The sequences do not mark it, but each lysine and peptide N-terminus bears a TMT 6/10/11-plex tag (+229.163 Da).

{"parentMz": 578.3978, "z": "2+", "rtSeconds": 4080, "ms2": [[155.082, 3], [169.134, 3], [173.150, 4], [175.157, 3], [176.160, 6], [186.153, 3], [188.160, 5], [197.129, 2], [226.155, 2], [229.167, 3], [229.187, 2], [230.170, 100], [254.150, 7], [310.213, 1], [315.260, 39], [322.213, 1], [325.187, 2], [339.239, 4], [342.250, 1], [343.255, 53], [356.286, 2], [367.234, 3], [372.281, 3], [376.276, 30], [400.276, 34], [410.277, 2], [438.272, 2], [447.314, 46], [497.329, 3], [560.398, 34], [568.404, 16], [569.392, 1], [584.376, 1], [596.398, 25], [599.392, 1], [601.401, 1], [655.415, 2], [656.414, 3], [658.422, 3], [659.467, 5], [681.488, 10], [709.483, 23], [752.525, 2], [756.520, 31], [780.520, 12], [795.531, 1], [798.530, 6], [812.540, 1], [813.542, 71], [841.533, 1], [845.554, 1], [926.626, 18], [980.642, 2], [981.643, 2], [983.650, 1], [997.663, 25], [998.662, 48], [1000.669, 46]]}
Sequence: LGPVIAK, probability 99%
PTMs: only the fixed ones; Molecular formula: C49[13C]8H100N10[15N]2O12; Monoisotopic mass: 1154.7793 Da; Error: +1.5 ppm; Intensity explained: 73%; Bonds covered: 6 of 6; From protein: ATP synthase subunit b, mitochondrial (ATPsynB, Q94516)
Assigned peaks: GP internal (155.082), PV-CO internal (169.134), PV internal (197.129), cleaved tag (230.170), GPV internal (254.150), PVI internal (310.213), a1 (315.260), b1 (343.255), GPVI internal (367.234), a2 (372.281), y1 (376.276), b2 (400.276), y2 (447.314), b3 (497.329), y3 (560.398), a4 (568.404), p-H2O++ (569.392), b4 (596.398), y4 (659.467), a5 (681.488), b5 (709.483), a6 (752.525), y5 (756.520), b6 (780.520), y6 (813.542)

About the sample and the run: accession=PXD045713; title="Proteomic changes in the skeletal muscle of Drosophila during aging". The analysed material came from Drosophila melanogaster. Conditions of this sample: run type: fraction series; strain: w1118; material: thorax (skeletal muscle), male; mixed conditions: age 1 week and 8 weeks; fraction: 12. Enzyme: trypsin. Note that the data were acquired on Orbitrap Fusion with HCD fragmentation.